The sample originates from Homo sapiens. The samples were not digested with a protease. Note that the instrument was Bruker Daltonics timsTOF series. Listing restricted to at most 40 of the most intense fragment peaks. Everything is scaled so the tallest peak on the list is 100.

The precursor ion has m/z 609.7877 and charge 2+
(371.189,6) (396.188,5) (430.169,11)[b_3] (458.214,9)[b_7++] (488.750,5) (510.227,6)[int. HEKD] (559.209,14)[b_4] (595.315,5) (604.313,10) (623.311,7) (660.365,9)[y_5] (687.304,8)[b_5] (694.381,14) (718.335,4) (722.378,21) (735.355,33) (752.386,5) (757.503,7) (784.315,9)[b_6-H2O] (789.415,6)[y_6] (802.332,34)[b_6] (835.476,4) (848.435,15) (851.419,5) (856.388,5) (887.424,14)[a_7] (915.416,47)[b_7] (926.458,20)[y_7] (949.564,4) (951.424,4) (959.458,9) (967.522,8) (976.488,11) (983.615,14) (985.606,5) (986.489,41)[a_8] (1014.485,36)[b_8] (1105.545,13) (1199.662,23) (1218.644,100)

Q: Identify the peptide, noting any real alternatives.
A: YEHEKDLVW
Estimated probability: 99%

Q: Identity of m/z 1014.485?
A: At m/z 1014.485: b_8, corresponding to the first 8 residues (YEHEKDLV), charge 1+.

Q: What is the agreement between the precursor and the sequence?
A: The expected m/z is 609.7931, making the error -8.9 ppm.

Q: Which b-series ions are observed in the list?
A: b3, b4, b5, b6, b7 and b8.